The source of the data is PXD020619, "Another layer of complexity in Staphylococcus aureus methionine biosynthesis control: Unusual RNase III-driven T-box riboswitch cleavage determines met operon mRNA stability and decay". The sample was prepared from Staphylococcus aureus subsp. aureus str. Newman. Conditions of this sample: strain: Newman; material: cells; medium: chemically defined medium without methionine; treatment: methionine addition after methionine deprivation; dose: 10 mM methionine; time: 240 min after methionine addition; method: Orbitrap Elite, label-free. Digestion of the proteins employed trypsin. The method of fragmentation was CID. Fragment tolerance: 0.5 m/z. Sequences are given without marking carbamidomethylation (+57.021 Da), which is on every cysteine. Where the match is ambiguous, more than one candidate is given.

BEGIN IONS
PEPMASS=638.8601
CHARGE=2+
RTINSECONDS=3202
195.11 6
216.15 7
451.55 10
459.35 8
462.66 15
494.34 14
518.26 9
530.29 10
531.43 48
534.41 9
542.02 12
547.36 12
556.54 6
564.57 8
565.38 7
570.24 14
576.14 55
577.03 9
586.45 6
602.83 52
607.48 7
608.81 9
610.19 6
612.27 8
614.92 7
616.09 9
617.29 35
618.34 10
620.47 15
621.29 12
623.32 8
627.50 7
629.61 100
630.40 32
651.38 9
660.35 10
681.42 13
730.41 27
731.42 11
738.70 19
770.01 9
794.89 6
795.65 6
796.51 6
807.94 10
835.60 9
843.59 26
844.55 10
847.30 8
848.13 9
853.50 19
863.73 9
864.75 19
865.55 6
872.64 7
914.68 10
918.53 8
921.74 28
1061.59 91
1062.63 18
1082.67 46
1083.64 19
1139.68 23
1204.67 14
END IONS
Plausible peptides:
1) HGPAALLSAGINR - 0.50
2) HGPAALLSAGLNR - 0.50
Leucine and isoleucine cannot be told apart here.
Measured neutral mass: 1275.706 Da
Annotation for the leading candidate:
459.35: y4
530.29: y5 +A
617.29: y6 +S
730.41: y7 +L
843.59: y8 +L
914.68: y9 +A
1082.67: y11 +PA
542.02: y11++
1139.68: y12 +G
195.11: b2 +HG
547.36: b6
660.35: b7 +L
629.61: parent-H2O++
618.34: y6 isotope
731.42: y7 isotope
844.55: y8 isotope
1083.64: y11 isotope